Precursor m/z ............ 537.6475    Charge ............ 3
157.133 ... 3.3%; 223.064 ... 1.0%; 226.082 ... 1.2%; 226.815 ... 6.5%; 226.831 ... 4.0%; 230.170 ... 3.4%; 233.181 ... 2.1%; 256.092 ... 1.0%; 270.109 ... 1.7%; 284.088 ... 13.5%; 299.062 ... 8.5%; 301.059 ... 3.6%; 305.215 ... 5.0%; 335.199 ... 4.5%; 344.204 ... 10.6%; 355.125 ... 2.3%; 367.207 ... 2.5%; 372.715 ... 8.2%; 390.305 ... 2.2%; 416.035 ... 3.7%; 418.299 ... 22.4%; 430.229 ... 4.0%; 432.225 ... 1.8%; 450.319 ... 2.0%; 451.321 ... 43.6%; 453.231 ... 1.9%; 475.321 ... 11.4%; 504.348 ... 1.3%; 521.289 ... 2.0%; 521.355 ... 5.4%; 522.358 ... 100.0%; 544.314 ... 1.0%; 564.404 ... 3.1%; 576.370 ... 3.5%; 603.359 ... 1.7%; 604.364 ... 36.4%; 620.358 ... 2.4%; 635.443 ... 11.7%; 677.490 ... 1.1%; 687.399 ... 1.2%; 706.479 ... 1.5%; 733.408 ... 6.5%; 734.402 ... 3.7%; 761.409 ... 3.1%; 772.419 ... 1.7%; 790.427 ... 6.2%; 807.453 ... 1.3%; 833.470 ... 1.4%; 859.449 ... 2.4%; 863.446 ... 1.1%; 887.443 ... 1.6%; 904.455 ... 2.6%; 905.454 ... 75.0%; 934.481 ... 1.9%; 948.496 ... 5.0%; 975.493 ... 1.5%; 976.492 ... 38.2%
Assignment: [TMTpro]-LGET[Formyl]GDAIAK[TMTpro]
Match probability: 90%
Mods: a TMTpro tag on the N-terminus, formylation on T4 and a TMTpro tag on K10 | Calculated monoisotopic mass: 1609.9172 Da | Precursor error: +2.1 ppm | Share of listed intensity explained: 74% | Bonds covered: 9 of 9 | Precursor neutral mass: 1609.921 Da
Peak annotations: [(305.215, "cleaved tag"), (390.305, "a1"), (418.299, "b1"), (451.321, "y1"), (475.321, "b2"), (504.348, "y2-18"), (522.358, "y2"), (576.370, "a3"), (604.364, "b3"), (635.443, "y3"), (706.479, "y4"), (733.408, "b4"), (772.419, "b5-18"), (790.427, "b5"), (887.443, "b6-18"), (905.454, "b6"), (948.496, "a7"), (976.492, "b7")]

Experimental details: Cleaved with trypsin. These spectra were measured on Orbitrap Fusion Lumos.